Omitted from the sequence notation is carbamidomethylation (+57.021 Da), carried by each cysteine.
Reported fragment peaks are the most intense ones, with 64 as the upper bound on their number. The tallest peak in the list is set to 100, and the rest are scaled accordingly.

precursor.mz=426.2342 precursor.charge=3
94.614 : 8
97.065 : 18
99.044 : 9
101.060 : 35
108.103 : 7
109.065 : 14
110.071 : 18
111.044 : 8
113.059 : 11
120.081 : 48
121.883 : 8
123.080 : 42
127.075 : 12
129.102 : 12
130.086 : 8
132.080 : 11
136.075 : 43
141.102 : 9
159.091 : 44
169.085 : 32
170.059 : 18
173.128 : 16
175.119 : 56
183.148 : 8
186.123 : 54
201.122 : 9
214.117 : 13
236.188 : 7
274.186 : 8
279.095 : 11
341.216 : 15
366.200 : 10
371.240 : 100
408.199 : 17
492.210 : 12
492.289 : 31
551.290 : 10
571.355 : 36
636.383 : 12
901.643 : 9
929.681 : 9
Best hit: NVYDLTSIPVR [confident, 99%]
Mods: none | Monoisotopic mass: 1275.6823 Da | Matched intensity: 38% | Neutral mass: 1275.681 Da | Order taken from the database: N1-V2, Y3-D4, L5-T6, S7-I8
Identified fragments: Imm-Y at 136.075, y1 at 175.119, y3^2+ at 186.123, b2 at 214.117, y2 at 274.186, y3 at 371.240, b4 at 492.210, y5 at 571.355

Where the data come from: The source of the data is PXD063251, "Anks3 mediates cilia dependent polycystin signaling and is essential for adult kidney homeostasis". Sample from Mus musculus. The sample: strain: Pkd1 flox/flox; Pax8rtTA; TetOCre; material: primary kidney cell culture; extract: anti-Anks3 immunoprecipitate, 75 kDa gel band. The peptides result from digestion with trypsin. These spectra were measured on Q Exactive Plus.